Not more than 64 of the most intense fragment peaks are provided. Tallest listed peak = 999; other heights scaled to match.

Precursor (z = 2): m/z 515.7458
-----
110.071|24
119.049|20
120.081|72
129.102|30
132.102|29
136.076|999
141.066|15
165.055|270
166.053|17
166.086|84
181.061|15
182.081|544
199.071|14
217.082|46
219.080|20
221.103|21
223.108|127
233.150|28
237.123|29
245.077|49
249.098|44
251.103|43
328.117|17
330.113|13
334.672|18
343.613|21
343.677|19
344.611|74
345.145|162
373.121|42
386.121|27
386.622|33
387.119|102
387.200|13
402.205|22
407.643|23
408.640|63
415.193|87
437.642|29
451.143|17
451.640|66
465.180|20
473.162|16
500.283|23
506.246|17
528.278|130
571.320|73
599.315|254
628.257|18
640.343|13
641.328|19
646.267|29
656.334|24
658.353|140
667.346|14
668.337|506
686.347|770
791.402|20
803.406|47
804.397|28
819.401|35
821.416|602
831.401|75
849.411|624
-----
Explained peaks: 136.076 imm. Y, 182.081 y1+, 223.108 int. SY-CO, 251.103 int. SY, 334.672 b6-H2O++, 343.677 b6++, 345.145 y2+, 387.200 a3+, 415.193 b3+, 500.283 a4+, 528.278 b4+, 571.320 a5+, 599.315 b5+, 658.353 a6+, 668.337 b6-H2O+, 686.347 b6+, 821.416 a7+, 831.401 b7-H2O+, 849.411 b7+
Match: REEIASYY
Probability correct: 99%
PTMs: none
Molecular formula: C46H67N11O16
Calculated mass: 1029.4767 Da
Share of listed intensity explained: 76%
Source protein: Tyrosine aminotransferase (TAT, P17735)
Position in protein: 119-126
Neutral mass: 1029.477 Da
Order not shown by the fragments: R1-E3

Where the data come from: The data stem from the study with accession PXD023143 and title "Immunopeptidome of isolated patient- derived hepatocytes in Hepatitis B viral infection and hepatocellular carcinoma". The sample was obtained from Homo sapiens. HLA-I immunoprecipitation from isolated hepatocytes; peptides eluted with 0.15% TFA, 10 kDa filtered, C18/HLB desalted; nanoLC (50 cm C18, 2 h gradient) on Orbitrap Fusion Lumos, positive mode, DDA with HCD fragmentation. Conditions of this sample: extract: HLA-I bound peptides (immunoprecipitation). No enzymatic digestion preceded the measurement of these peptides. Fragmentation by HCD; spectra measured on Orbitrap Fusion Lumos.